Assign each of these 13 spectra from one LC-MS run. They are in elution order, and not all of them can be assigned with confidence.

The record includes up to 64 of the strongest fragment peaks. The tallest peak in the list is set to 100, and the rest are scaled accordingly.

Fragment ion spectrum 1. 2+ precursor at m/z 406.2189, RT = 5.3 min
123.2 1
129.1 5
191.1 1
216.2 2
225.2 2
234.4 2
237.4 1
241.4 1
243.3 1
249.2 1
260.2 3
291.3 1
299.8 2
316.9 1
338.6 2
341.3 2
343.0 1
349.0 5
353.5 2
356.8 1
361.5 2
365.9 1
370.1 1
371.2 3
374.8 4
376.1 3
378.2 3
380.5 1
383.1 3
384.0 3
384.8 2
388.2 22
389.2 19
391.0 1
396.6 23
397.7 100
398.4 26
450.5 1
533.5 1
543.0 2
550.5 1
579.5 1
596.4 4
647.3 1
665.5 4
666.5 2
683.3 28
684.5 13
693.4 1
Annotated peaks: 596.4 is y5 | 683.3 is y6 | 129.1 is y1-H2O | 397.7 is precursor-H2O²⁺ | 684.5 is y6+i
Match: KSQFSSK, uncertain, 50%
Precursor neutral mass: 810.423 Da

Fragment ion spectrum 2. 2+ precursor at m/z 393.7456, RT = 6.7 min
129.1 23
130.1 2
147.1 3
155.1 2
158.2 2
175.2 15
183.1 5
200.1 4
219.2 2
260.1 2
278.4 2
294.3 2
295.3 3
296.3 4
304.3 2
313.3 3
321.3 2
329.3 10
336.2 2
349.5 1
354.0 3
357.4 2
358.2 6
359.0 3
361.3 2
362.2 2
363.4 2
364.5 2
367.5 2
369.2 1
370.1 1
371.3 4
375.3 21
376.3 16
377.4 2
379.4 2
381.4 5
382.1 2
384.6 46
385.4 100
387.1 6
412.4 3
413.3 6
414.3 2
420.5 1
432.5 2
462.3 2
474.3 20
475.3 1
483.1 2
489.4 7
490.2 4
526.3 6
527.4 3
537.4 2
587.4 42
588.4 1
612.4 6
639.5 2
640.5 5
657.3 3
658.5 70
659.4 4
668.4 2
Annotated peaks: 175.2 is y1 | 375.3 is y3 | 474.3 is y4 | 587.4 is y5 | 658.5 is y6 | 200.1 is b2 | 313.3 is b3 | 412.4 is b4 | 612.4 is b6 | 358.2 is y3-NH3 | 640.5 is y6-H2O | 183.1 is b2-NH3 | 295.3 is b3-H2O | 296.3 is b3-NH3 | 384.6 is precursor-H2O²⁺ | 475.3 is y4+i | 588.4 is y5+i | 659.4 is y6+i
Match: KALVAER, probable, 90%
Explained intensity: 51% | Precursor neutral mass: 785.477 Da

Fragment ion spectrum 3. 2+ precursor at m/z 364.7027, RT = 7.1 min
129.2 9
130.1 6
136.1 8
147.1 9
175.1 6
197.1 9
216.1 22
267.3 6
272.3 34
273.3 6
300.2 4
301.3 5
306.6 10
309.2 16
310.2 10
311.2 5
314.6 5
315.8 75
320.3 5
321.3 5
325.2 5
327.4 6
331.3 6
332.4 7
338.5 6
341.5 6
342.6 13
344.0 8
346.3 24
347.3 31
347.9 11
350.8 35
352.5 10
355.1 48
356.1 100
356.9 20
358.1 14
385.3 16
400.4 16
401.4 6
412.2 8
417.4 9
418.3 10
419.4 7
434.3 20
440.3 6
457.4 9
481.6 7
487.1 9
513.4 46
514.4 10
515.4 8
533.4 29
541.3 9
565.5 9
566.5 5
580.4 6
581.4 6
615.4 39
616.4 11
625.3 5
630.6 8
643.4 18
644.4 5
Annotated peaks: no ion series assigned
Match: no reliable match
Precursor neutral mass: 727.391 Da

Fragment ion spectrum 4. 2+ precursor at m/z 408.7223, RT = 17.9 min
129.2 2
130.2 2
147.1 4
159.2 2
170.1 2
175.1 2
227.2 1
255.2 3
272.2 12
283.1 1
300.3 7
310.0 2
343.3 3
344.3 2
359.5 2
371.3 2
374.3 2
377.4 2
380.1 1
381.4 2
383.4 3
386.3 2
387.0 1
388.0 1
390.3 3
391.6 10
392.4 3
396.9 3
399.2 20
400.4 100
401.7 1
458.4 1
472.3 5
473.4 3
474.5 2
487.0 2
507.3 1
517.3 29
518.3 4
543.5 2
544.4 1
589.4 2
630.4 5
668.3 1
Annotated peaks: no ion series assigned
Match: unknown
Precursor neutral mass: 815.430 Da

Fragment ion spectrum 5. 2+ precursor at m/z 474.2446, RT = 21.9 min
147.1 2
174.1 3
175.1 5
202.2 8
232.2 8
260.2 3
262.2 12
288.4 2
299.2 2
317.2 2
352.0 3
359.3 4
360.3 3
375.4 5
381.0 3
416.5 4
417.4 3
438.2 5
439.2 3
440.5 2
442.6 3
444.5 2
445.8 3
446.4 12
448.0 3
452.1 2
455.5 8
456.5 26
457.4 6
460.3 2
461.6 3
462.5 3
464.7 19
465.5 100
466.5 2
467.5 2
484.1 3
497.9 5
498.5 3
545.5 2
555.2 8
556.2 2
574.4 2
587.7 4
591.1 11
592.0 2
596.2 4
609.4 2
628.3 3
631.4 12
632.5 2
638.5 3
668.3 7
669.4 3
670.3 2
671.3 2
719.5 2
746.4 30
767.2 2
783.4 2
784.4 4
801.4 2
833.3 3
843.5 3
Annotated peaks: 147.1 is y1 | 260.2 is y2 | 631.4 is y6 | 746.4 is y7 | 202.2 is b2 | 671.3 is b7-NH3 | 783.4 is b8-H2O | 784.4 is b8-NH3 | 174.1 is a2 | 465.5 is precursor-H2O²⁺ | 632.5 is y6+i
Match: NSDGSNLLK, probable, 95%
Explained intensity: 42% | Precursor neutral mass: 946.475 Da

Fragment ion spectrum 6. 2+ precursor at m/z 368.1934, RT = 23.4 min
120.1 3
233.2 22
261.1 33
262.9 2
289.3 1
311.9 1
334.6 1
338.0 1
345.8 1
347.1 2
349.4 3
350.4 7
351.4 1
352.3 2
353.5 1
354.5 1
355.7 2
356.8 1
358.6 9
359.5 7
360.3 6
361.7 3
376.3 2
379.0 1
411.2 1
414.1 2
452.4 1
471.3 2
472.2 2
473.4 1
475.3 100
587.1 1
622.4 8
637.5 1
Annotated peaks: no ion series assigned
Match: no confident match
Precursor neutral mass: 734.372 Da

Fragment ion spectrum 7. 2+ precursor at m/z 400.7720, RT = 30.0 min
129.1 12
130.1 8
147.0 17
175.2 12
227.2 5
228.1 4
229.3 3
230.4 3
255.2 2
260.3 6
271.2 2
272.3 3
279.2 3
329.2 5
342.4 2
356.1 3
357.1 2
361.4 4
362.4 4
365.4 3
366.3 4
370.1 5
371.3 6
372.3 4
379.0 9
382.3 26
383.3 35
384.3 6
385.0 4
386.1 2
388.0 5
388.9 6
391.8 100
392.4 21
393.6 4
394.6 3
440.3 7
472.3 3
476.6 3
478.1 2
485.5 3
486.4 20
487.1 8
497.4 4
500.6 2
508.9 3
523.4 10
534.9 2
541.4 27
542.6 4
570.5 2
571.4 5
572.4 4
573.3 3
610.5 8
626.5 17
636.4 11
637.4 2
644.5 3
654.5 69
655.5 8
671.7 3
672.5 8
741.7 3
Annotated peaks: no ion series assigned
Match: no peptide assigned
Precursor neutral mass: 799.529 Da

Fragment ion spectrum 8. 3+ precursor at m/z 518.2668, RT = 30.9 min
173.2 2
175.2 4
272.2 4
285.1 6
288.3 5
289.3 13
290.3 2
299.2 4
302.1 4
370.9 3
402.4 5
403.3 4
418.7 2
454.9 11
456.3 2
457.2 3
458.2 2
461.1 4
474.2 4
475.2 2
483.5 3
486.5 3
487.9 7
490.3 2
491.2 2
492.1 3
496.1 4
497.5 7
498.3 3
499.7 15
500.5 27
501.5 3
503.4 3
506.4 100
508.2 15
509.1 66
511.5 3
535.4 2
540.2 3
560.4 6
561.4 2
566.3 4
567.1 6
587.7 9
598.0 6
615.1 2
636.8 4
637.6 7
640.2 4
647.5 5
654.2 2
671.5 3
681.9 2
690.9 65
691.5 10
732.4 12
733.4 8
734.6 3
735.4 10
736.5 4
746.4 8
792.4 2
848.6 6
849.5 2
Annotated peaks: no ion series assigned
Match: no reliable match
Precursor neutral mass: 1551.779 Da

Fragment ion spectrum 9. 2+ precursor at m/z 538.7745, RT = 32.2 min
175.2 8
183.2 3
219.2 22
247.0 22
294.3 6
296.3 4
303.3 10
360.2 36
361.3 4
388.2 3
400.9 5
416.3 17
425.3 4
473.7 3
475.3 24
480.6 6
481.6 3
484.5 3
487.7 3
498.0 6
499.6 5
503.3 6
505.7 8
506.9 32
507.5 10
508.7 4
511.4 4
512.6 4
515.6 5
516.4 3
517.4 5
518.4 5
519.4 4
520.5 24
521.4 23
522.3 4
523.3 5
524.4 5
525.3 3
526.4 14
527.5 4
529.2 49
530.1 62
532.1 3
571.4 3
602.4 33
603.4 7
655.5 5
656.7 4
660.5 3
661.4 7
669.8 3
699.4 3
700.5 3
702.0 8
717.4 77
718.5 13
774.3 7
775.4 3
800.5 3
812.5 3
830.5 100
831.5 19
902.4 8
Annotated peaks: no ion series assigned
Match: no reliable match
Precursor neutral mass: 1075.534 Da

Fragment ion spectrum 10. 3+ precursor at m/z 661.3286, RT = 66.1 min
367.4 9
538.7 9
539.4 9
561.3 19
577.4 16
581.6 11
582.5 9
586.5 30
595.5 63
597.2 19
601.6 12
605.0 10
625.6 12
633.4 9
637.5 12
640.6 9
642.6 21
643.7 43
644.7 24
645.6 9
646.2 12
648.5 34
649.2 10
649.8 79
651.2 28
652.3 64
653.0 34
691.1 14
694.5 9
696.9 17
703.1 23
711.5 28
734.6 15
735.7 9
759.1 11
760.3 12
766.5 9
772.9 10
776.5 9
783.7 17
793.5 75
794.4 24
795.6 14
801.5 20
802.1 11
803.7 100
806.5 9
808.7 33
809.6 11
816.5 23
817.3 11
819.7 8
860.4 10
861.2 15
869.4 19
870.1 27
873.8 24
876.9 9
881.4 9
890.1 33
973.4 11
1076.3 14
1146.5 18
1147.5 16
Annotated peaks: 367.4 is y3 | 577.4 is y5 | 793.5 is y7 | 711.5 is y12²⁺ | 783.7 is y14²⁺ | 869.4 is y16²⁺ | 561.3 is b6 | 648.5 is b7 | 538.7 is b10²⁺ | 595.5 is b11²⁺ | 808.7 is b15²⁺ | 890.1 is b16²⁺ | 816.5 is b8-H2O | 794.4 is y7+i
Match: MLTAGSSWQNLESPLYGK, probable, 90%
Explained intensity: 30% | Precursor neutral mass: 1980.964 Da

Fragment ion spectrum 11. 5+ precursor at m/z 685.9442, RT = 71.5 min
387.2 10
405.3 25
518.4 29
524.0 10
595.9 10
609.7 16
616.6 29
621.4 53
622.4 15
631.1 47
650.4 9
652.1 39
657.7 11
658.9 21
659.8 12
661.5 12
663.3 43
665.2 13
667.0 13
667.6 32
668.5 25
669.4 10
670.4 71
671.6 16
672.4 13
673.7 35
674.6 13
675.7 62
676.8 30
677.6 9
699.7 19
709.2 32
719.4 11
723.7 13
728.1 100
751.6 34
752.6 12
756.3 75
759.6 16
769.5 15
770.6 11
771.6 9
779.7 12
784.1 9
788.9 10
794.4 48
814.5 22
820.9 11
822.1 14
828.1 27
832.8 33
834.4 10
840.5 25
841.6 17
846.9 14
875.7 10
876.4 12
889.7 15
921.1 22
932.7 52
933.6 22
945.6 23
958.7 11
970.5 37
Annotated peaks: 405.3 is y3 | 518.4 is y4 | 631.1 is y5 | 759.6 is y6 | 945.6 is y8 | 652.1 is y11²⁺ | 834.4 is b14²⁺ | 751.6 is b19³⁺ | 794.4 is b20³⁺ | 932.7 is b24³⁺ | 970.5 is b25³⁺
Match: HQNFEAELDANKNRIETIQQTGEQLIEEK, uncertain, 55%
Precursor neutral mass: 3424.685 Da

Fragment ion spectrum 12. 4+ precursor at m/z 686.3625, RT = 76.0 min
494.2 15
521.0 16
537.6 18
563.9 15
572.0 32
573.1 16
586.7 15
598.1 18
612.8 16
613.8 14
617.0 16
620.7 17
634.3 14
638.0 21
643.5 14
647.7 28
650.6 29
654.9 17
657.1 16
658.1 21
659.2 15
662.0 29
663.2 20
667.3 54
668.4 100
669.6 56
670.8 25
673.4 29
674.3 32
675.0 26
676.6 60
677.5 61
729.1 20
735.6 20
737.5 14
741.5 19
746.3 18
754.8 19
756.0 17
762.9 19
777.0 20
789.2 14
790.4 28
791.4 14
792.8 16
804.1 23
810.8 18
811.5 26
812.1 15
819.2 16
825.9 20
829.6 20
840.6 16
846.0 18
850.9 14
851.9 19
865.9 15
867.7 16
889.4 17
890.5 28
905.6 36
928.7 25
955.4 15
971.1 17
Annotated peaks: no ion series assigned
Match: not identified
Precursor neutral mass: 2741.421 Da

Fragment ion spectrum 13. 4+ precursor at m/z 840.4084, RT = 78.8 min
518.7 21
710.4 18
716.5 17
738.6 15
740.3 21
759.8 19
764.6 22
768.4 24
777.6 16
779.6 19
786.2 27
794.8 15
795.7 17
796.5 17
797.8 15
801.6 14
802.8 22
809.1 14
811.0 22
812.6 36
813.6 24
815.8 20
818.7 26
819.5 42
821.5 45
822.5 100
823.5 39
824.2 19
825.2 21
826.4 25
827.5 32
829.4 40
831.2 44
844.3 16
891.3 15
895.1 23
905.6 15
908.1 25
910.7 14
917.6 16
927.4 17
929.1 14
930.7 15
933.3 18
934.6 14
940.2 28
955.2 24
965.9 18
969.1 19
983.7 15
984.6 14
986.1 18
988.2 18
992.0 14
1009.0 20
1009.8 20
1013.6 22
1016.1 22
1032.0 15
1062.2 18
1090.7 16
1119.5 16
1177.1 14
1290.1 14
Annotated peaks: no ion series assigned
Match: no peptide assigned
Precursor neutral mass: 3357.604 Da

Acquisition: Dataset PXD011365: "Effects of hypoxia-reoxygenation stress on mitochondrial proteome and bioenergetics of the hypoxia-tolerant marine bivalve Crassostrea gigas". Material from Magallana gigas was analysed. Conditions of this sample: material: gill mitochondria. Digestion: trypsin. Fragment ions were generated by CID. Fragment m/z values are accurate only to about 0.5.